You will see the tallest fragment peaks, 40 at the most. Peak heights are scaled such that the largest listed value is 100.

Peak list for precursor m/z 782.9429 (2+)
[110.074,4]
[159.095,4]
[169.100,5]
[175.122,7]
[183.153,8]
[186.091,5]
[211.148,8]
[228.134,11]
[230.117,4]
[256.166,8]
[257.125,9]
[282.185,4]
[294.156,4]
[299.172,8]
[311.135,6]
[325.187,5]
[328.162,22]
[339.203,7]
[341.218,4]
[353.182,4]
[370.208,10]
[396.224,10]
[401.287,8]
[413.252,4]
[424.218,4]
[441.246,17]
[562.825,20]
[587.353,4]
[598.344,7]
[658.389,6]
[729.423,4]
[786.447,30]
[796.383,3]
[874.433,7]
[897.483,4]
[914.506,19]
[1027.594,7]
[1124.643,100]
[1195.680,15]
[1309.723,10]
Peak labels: 401.29 is y3 +IIR, 587.35 is y5 +AD, 658.39 is y6 +A, 729.42 is y7 +A, 786.45 is y8 +G, 914.51 is y9 +Q, 1027.59 is y10 +I, 1124.64 is y11 +P, 562.83 is y11 2+, 1195.68 is y12 +A, 598.34 is y12 2+, 1309.72 is y13 +N, 256.17 is b3 +AAI, 370.21 is b4 +N, 441.25 is b5 +A, 897.48 is y9-NH3, 353.18 is b4-NH3, 424.22 is b5-NH3, 413.25 is a5, 228.13 is internal-IN, 257.13 is internal-QGA, 299.17 is internal-AIN, 328.16 is internal-QGAA, 339.20 is internal-PIQ, 396.22 is internal-INAP
Putative peptide: AAINAPIQGAAADIIR
Chance of being right: 99%
Calculated mass: 1563.8733 Da
Error: -1.3 ppm
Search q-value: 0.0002
Stretches of unproven order: A1-I3, A12-D13, I14-R16

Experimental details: The sample was prepared from Methylocystis hydrogenophila. Sample details: strain: SC2; material: cells. Enzyme used for proteolysis: trypsin. Data were collected on Q Exactive.